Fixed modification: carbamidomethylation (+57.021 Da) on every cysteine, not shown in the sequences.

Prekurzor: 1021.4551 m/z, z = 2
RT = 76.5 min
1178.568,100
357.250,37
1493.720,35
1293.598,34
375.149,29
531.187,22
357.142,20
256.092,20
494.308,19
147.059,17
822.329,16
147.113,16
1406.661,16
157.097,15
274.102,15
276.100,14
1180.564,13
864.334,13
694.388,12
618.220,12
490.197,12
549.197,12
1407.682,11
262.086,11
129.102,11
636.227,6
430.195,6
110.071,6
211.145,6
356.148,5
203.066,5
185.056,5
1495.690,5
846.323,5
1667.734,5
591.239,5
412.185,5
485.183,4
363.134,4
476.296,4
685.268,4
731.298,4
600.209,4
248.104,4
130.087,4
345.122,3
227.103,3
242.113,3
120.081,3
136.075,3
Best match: unknown

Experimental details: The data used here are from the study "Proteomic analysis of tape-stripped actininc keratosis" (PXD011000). Source species: Homo sapiens. Sample details: material: skin stratum corneum (tape strip); clinical group: normal skin. enzyme=trypsin. Spectra from Q Exactive, fragmentation method HCD.